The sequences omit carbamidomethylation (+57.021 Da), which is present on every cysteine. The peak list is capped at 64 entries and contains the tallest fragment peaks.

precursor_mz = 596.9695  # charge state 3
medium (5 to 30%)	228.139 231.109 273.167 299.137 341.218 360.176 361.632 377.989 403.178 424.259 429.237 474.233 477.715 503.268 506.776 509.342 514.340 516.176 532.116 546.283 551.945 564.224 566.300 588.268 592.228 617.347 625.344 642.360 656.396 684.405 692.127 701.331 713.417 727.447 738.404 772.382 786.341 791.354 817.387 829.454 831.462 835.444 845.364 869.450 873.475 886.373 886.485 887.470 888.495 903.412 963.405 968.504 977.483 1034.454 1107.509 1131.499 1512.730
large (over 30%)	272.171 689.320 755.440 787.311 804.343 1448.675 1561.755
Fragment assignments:
mz,ion
804.343,y7
272.171,y2
689.320,y6
755.440,b7
787.311,y7-17
1448.675,y13
1561.755,y14
588.268,y5
772.382,y14-18^2
341.218,b3
903.412,y8
786.341,y7-18
474.233,y4
1034.454,y9
684.405,b6
886.485,b8
886.373,y8-17
727.447,a7
869.450,b8-17
738.404,b7-17
Putative peptide: LNIPVFAMVDTNSDPR (firm, 99%)
Modifications: none
Molecular formula: C78H125N21O25S
Explained intensity: 53%
Cleavages seen: 10 of 15
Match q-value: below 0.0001
Protein match: Small ribosomal subunit protein uS2 (rpsB, A5FJG9)
Protein positions: 180-195
Organism: Flavobacterium johnsoniae
Neutral mass: 1787.887 Da
Order taken from the database: L1-N2, P4-F6, S13-D14, P15-R16

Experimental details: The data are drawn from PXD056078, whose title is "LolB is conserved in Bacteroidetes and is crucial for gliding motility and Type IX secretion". Source species: Flavobacterium johnsoniae. Protease for the digest: trypsin. The instrument in this experiment was timsTOF Pro.